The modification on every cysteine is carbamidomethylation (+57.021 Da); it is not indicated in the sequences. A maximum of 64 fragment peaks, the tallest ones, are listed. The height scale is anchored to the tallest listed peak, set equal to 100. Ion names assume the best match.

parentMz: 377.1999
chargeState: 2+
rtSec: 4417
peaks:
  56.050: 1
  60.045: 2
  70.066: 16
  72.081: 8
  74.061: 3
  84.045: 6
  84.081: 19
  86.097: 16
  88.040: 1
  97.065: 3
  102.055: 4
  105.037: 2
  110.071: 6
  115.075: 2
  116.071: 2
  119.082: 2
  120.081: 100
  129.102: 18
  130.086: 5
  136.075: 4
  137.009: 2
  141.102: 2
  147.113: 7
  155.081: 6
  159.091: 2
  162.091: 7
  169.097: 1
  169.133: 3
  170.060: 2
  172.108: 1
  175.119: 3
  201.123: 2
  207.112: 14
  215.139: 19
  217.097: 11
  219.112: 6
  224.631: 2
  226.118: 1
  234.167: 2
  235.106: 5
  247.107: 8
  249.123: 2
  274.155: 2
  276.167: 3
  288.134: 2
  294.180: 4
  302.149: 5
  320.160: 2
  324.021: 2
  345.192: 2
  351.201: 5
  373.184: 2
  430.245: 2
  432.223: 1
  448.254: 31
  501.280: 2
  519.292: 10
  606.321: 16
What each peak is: 147.113 -> y1 | 294.180 -> y2 | 351.201 -> y3 | 448.254 -> y4 | 224.631 -> y4^2 | 519.292 -> y5 | 606.321 -> y6 | 235.106 -> b2 | 129.102 -> y1-H2O | 130.086 -> y1-NH3 | 276.167 -> y2-H2O | 430.245 -> y4-H2O | 217.097 -> b2-H2O | 288.134 -> b3-H2O | 207.112 -> a2 | 141.102 -> int. AP-CO | 155.081 -> int. PG | 169.097 -> int. AP | 226.118 -> int. APG | 302.149 -> int. PGF | 373.184 -> int. APGF | 60.045 -> imm. S | 70.066 -> imm. P | 84.081 -> imm. K-NH3 | 120.081 -> imm. F
Best hit: FSAPGFK
ID confidence: almost certain
Mods: none; Theoretical neutral mass: 752.3857 Da; Precursor mass error: -0.6 ppm; Bond coverage: 6 of 6; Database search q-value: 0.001; Observed mass: 752.385 Da; Order taken from the database: none

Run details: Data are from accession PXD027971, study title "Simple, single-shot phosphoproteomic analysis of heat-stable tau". Species in the dataset: Macaca mulatta and Rattus norvegicus. Sample details: material: dorsolateral prefrontal cortex; time: 19.5 years of age; age group: aged, low tau phosphorylation; extract: heat-stable fraction, total lysate (unenriched). Peptides were generated by digestion with trypsin. Acquired on Q Exactive.